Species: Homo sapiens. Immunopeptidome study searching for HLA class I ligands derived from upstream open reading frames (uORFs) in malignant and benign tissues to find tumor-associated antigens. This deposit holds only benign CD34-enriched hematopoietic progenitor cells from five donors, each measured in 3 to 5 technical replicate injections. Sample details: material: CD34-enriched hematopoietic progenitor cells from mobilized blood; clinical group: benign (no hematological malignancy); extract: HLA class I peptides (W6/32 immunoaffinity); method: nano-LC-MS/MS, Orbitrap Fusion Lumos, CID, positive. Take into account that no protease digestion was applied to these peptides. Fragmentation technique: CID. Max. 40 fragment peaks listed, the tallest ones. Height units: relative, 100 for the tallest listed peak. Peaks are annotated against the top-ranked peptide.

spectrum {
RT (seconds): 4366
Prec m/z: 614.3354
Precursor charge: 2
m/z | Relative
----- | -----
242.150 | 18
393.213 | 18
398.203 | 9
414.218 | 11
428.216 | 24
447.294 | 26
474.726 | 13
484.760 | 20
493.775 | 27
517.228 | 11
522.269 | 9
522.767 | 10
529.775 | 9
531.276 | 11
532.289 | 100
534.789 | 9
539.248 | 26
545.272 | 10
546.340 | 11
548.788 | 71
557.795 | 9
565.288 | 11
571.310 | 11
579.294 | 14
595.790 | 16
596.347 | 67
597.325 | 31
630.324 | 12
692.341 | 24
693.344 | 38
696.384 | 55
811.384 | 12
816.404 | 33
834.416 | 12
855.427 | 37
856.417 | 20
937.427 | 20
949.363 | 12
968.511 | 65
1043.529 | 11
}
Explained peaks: 696.384 (y5+), 532.289 (b4+), 855.427 (b6+ +WH), 428.216 (b6++), 968.511 (b7+ +I), 484.760 (b7++), 548.788 (b8++ +Q), 242.150 (y2-H2O+), 565.288 (WHIQ internal)
What it could be: {"RLFDWHIQL": "99%"}
PTMs: none
Precursor mass error: +0.2 ppm
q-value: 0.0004
Neutral mass: 1226.656 Da
Stretches of unproven order: R1-D4, W5-H6